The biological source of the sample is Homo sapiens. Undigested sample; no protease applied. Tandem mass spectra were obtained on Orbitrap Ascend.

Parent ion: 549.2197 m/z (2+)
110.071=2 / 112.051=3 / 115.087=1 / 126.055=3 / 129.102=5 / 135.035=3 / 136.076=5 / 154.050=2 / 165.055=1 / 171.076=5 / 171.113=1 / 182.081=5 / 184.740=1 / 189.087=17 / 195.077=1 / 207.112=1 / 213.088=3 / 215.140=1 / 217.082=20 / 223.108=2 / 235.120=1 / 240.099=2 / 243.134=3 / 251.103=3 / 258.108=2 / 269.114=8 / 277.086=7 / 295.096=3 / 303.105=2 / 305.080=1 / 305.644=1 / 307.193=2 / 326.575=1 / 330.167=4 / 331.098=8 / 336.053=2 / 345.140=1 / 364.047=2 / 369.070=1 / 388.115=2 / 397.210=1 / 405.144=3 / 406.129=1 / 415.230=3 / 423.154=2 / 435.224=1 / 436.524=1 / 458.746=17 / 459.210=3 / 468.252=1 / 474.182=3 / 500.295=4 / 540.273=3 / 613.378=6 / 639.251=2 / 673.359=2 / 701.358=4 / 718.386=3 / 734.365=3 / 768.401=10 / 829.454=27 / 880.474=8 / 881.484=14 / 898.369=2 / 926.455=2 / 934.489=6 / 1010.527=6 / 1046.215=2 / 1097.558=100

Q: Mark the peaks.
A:
189.087,a(2)
217.082,b(2)
277.086,y(2)-H2O
295.096,y(2)
330.167,b(3)
405.144,y(3)-H2O
406.129,y(3)-NH3
423.154,y(3)
459.210,b(4)

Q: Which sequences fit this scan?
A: SEIESEQEM[+15.9949] - 99%
Looks chimeric with: SEIGRSAKSY/2 at m/z 549.28, with y(1) 182.081, y(2) 269.114, y(3) 397.210, b(7) 701.358, y(7) 768.401, b(8) 829.454, y(8) 881.484, y(9) 1010.527